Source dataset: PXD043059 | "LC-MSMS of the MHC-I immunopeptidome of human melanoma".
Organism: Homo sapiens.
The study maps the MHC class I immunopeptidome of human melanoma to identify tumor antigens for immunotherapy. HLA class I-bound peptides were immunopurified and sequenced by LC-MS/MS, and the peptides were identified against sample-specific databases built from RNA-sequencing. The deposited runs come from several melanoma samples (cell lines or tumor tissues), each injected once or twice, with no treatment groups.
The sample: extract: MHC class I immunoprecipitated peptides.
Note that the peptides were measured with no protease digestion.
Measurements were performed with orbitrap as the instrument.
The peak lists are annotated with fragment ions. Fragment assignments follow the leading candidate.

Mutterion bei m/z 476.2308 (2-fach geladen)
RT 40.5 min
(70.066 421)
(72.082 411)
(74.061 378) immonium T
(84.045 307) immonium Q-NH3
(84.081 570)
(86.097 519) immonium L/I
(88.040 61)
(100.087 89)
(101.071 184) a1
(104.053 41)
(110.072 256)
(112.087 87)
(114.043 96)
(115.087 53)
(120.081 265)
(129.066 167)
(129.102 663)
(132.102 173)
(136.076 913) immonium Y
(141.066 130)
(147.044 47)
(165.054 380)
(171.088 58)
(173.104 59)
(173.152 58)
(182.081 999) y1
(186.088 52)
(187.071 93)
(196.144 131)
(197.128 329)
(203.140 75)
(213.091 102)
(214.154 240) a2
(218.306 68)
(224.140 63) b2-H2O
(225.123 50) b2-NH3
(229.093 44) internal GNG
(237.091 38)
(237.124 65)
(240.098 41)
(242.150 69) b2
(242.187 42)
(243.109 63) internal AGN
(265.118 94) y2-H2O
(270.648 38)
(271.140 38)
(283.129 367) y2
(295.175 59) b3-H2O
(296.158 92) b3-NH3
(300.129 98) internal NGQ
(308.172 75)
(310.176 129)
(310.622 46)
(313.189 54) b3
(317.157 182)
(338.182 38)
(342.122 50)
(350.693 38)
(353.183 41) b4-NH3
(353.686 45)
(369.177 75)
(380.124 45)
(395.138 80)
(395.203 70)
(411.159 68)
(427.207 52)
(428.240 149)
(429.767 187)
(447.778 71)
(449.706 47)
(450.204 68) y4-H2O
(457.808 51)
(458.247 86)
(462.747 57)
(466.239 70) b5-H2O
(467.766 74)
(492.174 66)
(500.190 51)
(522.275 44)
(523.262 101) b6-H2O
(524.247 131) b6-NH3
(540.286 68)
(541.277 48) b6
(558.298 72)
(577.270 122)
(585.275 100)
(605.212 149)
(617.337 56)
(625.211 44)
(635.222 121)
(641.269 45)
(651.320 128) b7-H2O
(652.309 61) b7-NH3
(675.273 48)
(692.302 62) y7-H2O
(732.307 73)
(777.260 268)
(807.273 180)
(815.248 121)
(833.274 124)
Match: QIAGNGQTY (99%)
PTMs: none
Molecular formula: C40H62N12O15
Calculated monoisotopic mass: 950.4458 Da
Share of listed intensity explained: 38%